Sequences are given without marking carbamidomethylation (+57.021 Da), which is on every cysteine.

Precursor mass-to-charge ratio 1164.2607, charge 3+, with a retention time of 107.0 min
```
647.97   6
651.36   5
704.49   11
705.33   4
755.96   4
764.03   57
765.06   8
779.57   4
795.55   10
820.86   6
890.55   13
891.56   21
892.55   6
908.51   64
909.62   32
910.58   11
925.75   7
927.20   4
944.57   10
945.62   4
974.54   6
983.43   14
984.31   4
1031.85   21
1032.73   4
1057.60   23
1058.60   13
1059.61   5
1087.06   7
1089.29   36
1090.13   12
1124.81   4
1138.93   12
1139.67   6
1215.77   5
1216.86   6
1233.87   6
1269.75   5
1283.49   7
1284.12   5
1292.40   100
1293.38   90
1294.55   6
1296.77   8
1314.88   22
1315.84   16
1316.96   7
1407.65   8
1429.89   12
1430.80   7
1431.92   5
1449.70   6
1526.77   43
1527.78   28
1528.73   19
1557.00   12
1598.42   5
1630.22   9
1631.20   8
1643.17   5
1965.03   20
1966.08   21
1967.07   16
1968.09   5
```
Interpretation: LIAGPAANSLPPIVDPDPLIPCDLM[+15.9949]DGRDAFLT
ID confidence: strong
PTMs: oxidation on M25 | Backbone bonds with an ion: 10 of 32 | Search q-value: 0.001 | From protein: Histone acetyltransferase p300 (EP300, Q09472) | Residues: 1600-1632 | Species: Homo sapiens | Measured neutral mass: 3489.760 Da | Specificity: one end was not made by the enzyme | Stretches of unproven order: L1-S9, P11-I13, D15-P16, P18-I20, P21-C22, D23-D26, G27-F31, L32-T33
Interpreted peaks:
y7	779.57
y11	1269.75
y13	1526.77
y16²⁺	925.75
y17	1965.03
y19²⁺	1089.29
y20²⁺	1138.93
y23²⁺	1292.40
b9	795.55
b10	908.51
b13	1215.77
b14	1314.88
b16²⁺	764.03
b31²⁺	1630.22
y6-H2O	704.49
b10-H2O	890.55
b10-NH3	891.56
b14-H2O	1296.77
b24-H2O²⁺	1216.86
b20²⁺ or y17²⁺	983.43
b21²⁺ or y18²⁺	1031.85
b15 or y12	1429.89
y6-H2O+i	705.33
b10-NH3+i	892.55
b10+i	909.62
b14+i	1315.84
y13+i	1527.78
y17+i	1966.08

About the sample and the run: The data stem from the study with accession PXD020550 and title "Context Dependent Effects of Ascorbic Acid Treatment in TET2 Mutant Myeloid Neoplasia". Taxon: Homo sapiens. Digestion was done with trypsin. MS/MS on LTQ Orbitrap Elite, fragmentation by CID. Fragment masses are of low resolution, good to about 0.5 m/z.